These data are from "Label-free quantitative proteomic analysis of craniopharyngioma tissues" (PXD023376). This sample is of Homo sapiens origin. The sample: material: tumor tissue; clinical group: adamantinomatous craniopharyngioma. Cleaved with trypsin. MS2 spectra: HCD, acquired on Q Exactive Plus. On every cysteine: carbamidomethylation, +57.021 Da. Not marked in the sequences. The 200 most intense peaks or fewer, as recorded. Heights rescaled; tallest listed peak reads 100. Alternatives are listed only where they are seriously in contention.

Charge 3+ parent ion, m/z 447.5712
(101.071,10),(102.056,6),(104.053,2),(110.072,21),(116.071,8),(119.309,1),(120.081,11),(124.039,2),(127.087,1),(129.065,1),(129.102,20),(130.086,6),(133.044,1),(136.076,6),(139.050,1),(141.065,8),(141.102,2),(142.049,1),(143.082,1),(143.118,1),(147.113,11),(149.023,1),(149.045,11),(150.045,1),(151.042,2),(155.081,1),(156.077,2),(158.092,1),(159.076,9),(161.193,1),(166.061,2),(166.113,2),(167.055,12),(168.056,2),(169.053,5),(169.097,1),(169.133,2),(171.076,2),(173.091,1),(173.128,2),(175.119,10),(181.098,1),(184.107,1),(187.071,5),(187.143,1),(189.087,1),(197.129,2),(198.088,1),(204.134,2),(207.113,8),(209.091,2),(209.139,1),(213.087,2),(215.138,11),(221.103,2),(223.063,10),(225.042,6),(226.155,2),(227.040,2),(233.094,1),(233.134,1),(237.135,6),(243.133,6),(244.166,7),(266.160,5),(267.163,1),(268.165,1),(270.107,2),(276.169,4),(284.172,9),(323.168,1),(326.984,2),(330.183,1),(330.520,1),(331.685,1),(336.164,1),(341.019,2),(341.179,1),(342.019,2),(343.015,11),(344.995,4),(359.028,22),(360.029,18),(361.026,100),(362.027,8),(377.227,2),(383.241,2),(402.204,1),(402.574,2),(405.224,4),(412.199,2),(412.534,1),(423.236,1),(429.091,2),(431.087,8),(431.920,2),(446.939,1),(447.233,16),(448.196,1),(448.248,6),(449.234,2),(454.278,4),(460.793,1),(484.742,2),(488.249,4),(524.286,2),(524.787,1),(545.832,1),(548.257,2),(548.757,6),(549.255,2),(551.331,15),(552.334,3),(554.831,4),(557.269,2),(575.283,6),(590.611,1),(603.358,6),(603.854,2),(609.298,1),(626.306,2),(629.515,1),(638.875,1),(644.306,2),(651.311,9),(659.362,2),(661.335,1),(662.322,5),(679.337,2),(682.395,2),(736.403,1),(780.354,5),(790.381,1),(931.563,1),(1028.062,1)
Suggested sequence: KPDFSSQPAVHK - 99%
Precursor error: +2.5 ppm | Explained intensity: 25% | From protein: Fibroblast growth factor receptor 2 (FGFR2, P21802) | Protein positions: 406-417
Annotated peaks: 101.071 Q immonium | 110.072 H immonium | 120.081 F immonium | 129.102 y1-H2O | 130.086 y1-NH3 | 147.113 y1 | 226.155 b2 | 266.160 y2-H2O | 267.163 y2-H2O 13C | 268.165 internal-PAV | 276.169 y5++ | 284.172 y2 | 323.168 b3-H2O | 331.685 y6-NH3++ | 341.179 b3 | 383.241 y3 | 405.224 internal-PAVH | 454.278 y4 | 488.249 b4 | 551.331 y5 | 552.334 y5 13C | 557.269 b5-H2O | 575.283 b5 | 644.306 b6-H2O | 662.322 b6 | 790.381 b7